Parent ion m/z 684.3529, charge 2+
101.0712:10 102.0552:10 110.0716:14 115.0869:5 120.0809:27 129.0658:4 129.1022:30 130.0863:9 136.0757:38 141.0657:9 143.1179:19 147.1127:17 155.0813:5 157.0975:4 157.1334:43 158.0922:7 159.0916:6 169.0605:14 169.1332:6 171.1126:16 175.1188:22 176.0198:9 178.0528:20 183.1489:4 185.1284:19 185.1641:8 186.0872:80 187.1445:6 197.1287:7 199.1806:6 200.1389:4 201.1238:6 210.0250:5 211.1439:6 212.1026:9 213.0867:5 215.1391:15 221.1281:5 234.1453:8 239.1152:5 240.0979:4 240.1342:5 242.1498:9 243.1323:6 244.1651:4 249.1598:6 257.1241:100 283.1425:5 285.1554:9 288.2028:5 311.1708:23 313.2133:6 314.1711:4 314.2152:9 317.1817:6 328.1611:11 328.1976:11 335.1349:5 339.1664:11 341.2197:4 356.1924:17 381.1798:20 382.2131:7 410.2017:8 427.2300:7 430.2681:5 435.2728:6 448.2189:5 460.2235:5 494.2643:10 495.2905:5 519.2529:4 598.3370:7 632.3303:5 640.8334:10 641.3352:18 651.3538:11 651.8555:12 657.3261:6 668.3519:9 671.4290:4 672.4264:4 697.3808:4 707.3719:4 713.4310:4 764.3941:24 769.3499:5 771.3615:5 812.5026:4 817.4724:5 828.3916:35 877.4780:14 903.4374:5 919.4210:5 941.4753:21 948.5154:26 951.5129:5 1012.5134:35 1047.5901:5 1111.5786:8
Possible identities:
- ANAVALGNYLM[Oxidation]SK (confidence 0.99)
Mods: oxidation on M11
Formula: C59H98N16O19S
Precursor error: -0.2 ppm
Bond coverage: 10 of 12
Labelled peaks:
ion	m/z
y1-H2O	129.1022
y1-NH3	130.0863
Imm-Y	136.0757
y1	147.1127
a2	158.0922
b2-NH3	169.0605
b2	186.0872
y2	234.1453
b3-H2O	239.1152
b3-NH3	240.0979
internal-AVA	242.1498
b3	257.1241
internal-NAV	285.1554
y3-CH4SO	317.1817
a4	328.1976
internal-GNY	335.1349
b4-NH3	339.1664
internal-VALG	341.2197
b4	356.1924
y3	381.1798
b5-NH3	410.2017
b5	427.2300
y4-CH4SO	430.2681
internal-LGNY	448.2189
y4	494.2643
y5	657.3261
y6-CH4SO	707.3719
y7-CH4SO	764.3941
y7	828.3916
y8-CH4SO	877.4780
y8	941.4753
y9-CH4SO	948.5154
y9	1012.5134
y10	1111.5786

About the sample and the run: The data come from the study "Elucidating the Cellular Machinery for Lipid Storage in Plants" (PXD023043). The sample was obtained from Nicotiana benthamiana. Recorded for this sample: material: leaf GFP affinity capture eluate; extract: GFP-Trap pull-down, in-gel trypsin digest. Proteins were proteolysed with trypsin. Instrument | Q Exactive.